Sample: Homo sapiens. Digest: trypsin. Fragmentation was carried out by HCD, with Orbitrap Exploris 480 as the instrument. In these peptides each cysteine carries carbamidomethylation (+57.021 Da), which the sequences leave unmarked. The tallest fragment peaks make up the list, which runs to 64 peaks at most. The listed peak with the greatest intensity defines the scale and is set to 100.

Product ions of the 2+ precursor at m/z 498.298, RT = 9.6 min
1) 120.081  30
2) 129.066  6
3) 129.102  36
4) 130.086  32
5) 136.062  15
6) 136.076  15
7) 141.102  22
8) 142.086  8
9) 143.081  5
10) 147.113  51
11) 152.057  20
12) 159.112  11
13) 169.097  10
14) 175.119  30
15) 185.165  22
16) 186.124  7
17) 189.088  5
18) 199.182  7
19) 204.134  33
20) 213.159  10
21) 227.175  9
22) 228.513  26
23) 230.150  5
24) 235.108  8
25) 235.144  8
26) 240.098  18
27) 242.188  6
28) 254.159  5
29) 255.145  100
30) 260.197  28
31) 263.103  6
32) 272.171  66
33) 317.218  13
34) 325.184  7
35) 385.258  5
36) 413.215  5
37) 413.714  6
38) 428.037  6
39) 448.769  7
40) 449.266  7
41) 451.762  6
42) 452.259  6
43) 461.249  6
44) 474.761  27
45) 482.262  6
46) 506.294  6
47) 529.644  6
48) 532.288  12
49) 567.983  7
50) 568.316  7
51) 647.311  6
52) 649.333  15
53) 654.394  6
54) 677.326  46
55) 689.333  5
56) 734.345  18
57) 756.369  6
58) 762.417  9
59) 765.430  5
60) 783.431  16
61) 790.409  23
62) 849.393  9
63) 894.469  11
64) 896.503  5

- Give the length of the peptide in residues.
  The peptide is 8 residues long.

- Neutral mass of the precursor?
  Neutral mass = 2 × (m/z − 1.00728) = 994.581 Da.

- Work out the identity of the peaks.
  147.113 [y1], 413.215 [y3], 654.394 [y5], 783.431 [y6], 896.503 [y7], 448.769 [y7²⁺], 213.159 [b2], 129.102 [y1-H2O], 130.086 [y1-NH3], 765.430 [y6-H2O], 185.165 [a2]

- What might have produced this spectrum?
  VLELKEHK
Match confidence: very strong, 98%

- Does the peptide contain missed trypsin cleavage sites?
  1 missed, following K5.

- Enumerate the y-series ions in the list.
  y1, y3, y5, y6 and y7.

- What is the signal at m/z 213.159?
  That peak, m/z 213.159, is b2: the first 2 residues (VL), charge 1+.

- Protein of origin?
  Heterogeneous nuclear ribonucleoprotein D-like (HNRNPDL, O14979), residues 205 to 212.